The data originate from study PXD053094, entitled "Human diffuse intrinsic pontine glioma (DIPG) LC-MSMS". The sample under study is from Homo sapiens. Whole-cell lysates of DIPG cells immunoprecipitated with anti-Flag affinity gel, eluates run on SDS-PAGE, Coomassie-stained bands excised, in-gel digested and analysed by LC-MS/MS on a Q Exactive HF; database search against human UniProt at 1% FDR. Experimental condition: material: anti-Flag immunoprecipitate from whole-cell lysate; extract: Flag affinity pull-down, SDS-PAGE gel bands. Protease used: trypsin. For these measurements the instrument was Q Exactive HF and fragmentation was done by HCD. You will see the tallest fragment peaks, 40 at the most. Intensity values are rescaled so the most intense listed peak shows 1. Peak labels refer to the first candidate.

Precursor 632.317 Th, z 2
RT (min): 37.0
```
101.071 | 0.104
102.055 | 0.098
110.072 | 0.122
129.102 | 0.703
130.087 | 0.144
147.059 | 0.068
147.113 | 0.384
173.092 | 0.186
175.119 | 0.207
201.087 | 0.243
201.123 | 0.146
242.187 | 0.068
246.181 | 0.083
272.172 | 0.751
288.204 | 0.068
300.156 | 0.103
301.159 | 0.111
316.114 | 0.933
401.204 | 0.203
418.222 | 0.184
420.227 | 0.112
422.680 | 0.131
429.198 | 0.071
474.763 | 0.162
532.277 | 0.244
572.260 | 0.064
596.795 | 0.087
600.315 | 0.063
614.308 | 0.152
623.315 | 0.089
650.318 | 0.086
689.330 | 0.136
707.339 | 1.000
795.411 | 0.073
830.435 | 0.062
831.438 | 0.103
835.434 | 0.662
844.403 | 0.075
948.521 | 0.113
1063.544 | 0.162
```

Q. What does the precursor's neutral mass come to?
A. 1262.619 Da, found by subtracting 1.00728 from the m/z and multiplying the difference by 2.

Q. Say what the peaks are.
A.
  102.06 imm. E
  129.10 y(1)-H2O
  130.09 y(1)-NH3
  147.11 y(1)
  173.09 a(2)
  201.09 b(2)
  242.19 internal IK
  246.18 y(2)
  316.11 b(3)
  401.20 a(4)
  418.22 y(7)^2
  420.23 y(3)
  429.20 b(4)
  474.76 y(8)^2
  532.28 y(9)^2
  596.80 y(10)^2
  614.31 b(6)
  623.32 precursor-H2O^2
  650.32 y(5)
  689.33 y(6)-H2O
  707.34 y(6)
  835.43 y(7)
  844.40 b(8)
  948.52 y(8)
  1063.54 y(9)

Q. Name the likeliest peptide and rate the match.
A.
1. AEDIKGTEC(pam)VK (0.99)

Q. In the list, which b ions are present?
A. b2, b3, b4, b6 and b8.

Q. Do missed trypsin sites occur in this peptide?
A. 1, namely after K5.

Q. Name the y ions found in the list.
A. y1, y2, y3, y5, y6, y7, y8, y9 and y10.